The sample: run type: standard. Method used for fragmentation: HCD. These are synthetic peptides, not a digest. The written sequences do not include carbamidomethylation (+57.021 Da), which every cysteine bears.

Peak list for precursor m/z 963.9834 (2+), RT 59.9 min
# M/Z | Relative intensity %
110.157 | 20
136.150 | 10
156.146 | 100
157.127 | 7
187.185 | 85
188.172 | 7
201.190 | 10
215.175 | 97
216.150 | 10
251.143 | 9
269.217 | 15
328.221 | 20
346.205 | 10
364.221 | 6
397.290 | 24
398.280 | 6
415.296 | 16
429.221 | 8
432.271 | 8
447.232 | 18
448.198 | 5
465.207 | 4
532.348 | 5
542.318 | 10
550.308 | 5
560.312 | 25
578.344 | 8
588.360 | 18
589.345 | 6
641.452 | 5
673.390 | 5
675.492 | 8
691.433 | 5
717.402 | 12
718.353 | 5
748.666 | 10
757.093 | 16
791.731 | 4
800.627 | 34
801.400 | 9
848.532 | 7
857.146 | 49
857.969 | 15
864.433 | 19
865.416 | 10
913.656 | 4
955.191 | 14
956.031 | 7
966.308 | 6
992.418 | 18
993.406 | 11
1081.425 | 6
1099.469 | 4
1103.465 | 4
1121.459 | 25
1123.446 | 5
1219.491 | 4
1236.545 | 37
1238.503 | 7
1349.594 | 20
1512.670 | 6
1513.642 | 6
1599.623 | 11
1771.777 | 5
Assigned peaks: b3 328.22 | b5-18 560.31 | b6-18 673.39 | y6 864.43 | y9 1236.55
First choice: TIISYIDEQFERYLH (60%)
Precursor neutral mass: 1925.952 Da